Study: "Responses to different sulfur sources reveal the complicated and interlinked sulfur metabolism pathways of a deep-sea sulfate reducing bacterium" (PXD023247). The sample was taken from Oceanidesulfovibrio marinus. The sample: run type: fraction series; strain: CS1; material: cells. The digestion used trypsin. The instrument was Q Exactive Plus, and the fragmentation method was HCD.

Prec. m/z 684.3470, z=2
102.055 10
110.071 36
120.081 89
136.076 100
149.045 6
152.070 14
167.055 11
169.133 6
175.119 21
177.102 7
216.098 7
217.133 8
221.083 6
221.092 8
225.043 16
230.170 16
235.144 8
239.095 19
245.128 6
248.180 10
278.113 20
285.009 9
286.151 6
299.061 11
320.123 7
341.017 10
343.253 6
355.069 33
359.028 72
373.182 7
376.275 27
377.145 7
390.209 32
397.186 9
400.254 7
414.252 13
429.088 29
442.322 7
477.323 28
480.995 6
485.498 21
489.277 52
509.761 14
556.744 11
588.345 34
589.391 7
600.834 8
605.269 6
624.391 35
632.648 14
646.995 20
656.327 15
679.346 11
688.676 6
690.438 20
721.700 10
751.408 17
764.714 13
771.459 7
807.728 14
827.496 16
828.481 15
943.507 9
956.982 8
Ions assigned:
120.08 → immonium F
136.08 → immonium Y
221.09 → b2
230.17 → whole tag
278.11 → b3
320.12 → internal GFD
376.28 → y1
377.15 → internal GGFD
477.32 → y2
624.39 → y3
771.46 → y4
828.48 → y5
943.51 → y6
Possible peptides:
* YGGFDGFFTK(tmt) 99%
PTMs: a TMT 6/10/11-plex tag on K10
Chemical formula: C64[13C]4H91N12[15N]O17
Bonds covered: 8 of 9
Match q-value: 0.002
Order not fixed by the main ion series: Y1-G2